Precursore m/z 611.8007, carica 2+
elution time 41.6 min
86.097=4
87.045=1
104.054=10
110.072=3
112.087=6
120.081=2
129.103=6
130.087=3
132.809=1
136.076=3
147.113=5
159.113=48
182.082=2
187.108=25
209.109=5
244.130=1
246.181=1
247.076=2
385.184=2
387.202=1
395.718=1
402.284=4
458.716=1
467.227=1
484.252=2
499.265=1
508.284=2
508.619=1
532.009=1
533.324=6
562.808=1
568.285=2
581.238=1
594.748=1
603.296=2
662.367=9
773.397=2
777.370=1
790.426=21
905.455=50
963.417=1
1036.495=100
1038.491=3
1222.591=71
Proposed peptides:
1. SVMDQEMRVK - 99%
PTMs: none; Formula: C49H87N15O17S2; Precursor error: +1.9 ppm; Cleavages seen: 9 of 9; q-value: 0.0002; From protein: Mitotic spindle assembly checkpoint protein MAD1 (MAD1L1, Q9Y6D9); Location: 172-181; Organism: Homo sapiens
Identified fragments: 147.113: y1; 246.181: y2; 402.284: y3; 533.324: y4; 662.367: y5; 790.426: y6; 395.718: y6++; 905.455: y7; 1036.495: y8; 568.285: y9++; 187.108: b2; 129.103: y1-H2O; 130.087: y1-NH3; 773.397: y6-NH3; 387.202: y6-NH3++; 159.113: a2; 1222.591: prec; 247.076: int MD; 104.054: immonium M; 112.087: immonium R-NH3

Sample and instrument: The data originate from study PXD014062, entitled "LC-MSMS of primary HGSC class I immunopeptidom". Origin (species): Homo sapiens. Sample details: material: ovarian tumor tissue; clinical group: high-grade serous ovarian carcinoma; extract: MHC class I immunoprecipitated peptides (W6/32). The peptides under study were measured in the absence of a protease digestion step. Measured on Q Exactive HF.